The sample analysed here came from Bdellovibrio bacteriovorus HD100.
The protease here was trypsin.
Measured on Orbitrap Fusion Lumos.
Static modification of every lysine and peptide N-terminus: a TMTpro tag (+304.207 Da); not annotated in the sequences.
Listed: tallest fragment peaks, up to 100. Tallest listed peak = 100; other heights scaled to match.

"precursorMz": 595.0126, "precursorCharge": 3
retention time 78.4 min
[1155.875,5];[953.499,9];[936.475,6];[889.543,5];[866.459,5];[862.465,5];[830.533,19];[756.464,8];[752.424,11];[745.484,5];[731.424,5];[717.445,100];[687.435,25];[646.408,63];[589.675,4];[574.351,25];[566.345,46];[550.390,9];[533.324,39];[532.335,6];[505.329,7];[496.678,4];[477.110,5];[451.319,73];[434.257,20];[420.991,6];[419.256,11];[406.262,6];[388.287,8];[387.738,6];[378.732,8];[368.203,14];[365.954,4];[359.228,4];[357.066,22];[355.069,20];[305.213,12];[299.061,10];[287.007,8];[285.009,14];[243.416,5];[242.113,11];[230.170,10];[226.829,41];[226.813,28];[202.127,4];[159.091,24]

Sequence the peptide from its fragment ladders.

The precursor's neutral mass is 1782.016 Da, given m/z 595.0126 and charge 3+.

The y series is read from the C-terminus and starts from water plus a proton (19.018):
y1 451.319: +432.301 = K(+304.21)
y2 566.345: +115.026 = D
y3 752.424: +186.079 = W
y4 866.459: +114.035 = N
y5 953.499: +87.040 = S
From the final y ion to the whole peptide (MH+): 829.52 = a gap (residues unknown)

b series, N-terminal residue first, counted from a proton (1.007):
b1 434.257: +433.250 = E with the terminal +304.21
b2 533.324: +99.067 = V
b3 646.408: +113.084 = L/I
b4 717.445: +71.037 = A
b5 830.533: +113.088 = L/I

Peptide match EVLAISNWDK; calc. mass 1782.017 Da. The masses do not tell L from I, so that choice is not read from the ladders.

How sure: 99%
Explained peaks: 159.091 is immonium W; 305.213 is cleaved tag; 368.203 is y3-NH3 2+; 406.262 is a1; 434.257 is b1; 451.319 is y1; 505.329 is a2; 533.324 is b2; 566.345 is y2; 646.408 is b3; 717.445 is b4; 752.424 is y3; 830.533 is b5; 866.459 is y4; 936.475 is y5-NH3; 953.499 is y5